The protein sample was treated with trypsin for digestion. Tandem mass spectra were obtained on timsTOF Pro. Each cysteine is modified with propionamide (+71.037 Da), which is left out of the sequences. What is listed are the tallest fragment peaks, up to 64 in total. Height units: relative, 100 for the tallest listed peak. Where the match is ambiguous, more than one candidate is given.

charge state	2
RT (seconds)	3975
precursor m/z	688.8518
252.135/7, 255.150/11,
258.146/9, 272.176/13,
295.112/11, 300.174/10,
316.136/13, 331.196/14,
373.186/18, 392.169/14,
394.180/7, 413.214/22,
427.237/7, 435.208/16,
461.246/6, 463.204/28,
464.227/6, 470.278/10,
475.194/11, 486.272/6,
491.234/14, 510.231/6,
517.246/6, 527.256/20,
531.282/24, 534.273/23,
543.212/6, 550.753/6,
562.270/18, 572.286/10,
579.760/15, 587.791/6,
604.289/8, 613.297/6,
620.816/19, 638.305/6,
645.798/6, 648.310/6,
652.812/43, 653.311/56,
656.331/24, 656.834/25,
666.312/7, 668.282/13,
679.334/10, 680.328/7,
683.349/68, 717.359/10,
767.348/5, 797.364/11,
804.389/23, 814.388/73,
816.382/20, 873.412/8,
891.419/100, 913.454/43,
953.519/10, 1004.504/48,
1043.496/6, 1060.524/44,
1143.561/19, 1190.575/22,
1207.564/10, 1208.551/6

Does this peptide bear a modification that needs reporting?
Nope.

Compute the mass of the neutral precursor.
First m/z − 1.00728, then × 2: 1375.689 Da.

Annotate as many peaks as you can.
mz,ion
331.196,y3
531.282,y5
717.359,y6
804.389,y7
891.419,y8
1004.504,y9
1190.575,y10
373.186,b3
486.272,b4
394.180,y7-NH3++
873.412,y8-H2O
680.328,prec-NH3++

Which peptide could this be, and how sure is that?
SVWLSSWAESPK (prob. 0.99)

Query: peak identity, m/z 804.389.
You are looking at y7 at m/z 804.389, which corresponds to the last 7 residues (SWAESPK), charge 1+.